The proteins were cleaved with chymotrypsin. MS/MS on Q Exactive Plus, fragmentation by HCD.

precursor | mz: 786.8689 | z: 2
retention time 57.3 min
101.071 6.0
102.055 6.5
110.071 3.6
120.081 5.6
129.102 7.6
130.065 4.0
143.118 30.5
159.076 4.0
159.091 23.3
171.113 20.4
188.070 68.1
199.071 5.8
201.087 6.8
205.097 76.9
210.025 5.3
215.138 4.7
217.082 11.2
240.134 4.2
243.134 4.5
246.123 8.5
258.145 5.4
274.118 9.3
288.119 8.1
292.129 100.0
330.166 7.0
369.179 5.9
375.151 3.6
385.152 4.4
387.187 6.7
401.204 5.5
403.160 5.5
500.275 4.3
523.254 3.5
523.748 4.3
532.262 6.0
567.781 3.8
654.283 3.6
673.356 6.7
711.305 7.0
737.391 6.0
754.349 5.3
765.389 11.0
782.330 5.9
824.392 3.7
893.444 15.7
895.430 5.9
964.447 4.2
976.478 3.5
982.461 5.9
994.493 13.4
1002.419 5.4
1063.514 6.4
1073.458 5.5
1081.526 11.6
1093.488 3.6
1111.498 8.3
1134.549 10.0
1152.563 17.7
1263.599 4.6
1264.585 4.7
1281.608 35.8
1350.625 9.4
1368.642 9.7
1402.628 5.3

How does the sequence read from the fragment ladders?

A neutral mass of 1571.723 Da follows from the precursor at m/z 786.8689 with charge 2+.

Take water plus a proton (19.018) as the start and read the y series from the C-terminus:
y1 205.097: +186.079 = W
y2 292.129: +87.032 = S
y(n) 1002.419: +710.290 = an unresolved gap
y(n) 1073.458: +71.039 = A
y(n) 1402.628: +329.170 = an unresolved gap
The last y ion falls 170.10 short of MH+, which corresponds to a gap that may be A + V, or G + L/I (this step gives no order)

In the b series, reading runs from the N-terminus and begins at a proton (1.007):
b2 171.113: +170.106 = a gap that may be A + V, or G + L/I (this step gives no order)
b3 258.145: +87.032 = S
b4 387.187: +129.042 = E
b5 500.275: +113.088 = L/I
b(n) 765.389: +265.114 = a gap that may be H + Q (this step gives no order)
b(n) 893.444: +128.055 = Q
b(n) 994.493: +101.049 = T
b(n) 1081.526: +87.033 = S
b(n) 1152.563: +71.037 = A
b(n) 1281.608: +129.045 = E
b(n) 1368.642: +87.034 = S
Interval from the last b ion to the full peptide (MH+ less H2O): 186.08 = W

b 765.389 plus y 1002.419 differs from the neutral mass plus two protons by 194.07 = a gap that may be G + H (this step gives no order)

Sequence with mass gaps: [170.106]SELA[194.07]QTSAESW. L = Leu or Ile.

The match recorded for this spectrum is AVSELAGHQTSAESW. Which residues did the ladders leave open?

- AV: calculated 170.106, observed 170.106
- GH: calculated 194.080, observed 194.07
Total: 1571.722 Da calculated, 1571.723 Da from the precursor.

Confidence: 0.99
Ions assigned:
y1	205.10
y2	292.13
y9	1002.42
y10	1073.46
y13	1402.63
b2	171.11
b3	258.15
b4	387.19
b5	500.28
b8	765.39
b9	893.44
b10	994.49
b11	1081.53
b12	1152.56
b13	1281.61
b14	1368.64
y2-H2O	274.12
y3-H2O	403.16
b3-H2O	240.13
b4-H2O	369.18
b10-H2O	976.48
b11-H2O	1063.51
b11-H2O++	532.26
b12-H2O	1134.55
b12-H2O++	567.78
b13-H2O	1263.60
b13-NH3	1264.59
b14-H2O	1350.63
a2	143.12
a8	737.39
int SA	159.08
int SE-H2O	199.07
int AE	201.09
int EL-CO	215.14
int SE	217.08
int EL	243.13
int SAE	288.12
int SEL	330.17
int SAES	375.15
int SELA	401.20
imm. Q	101.07
imm. E	102.06
imm. H	110.07
imm. W	159.09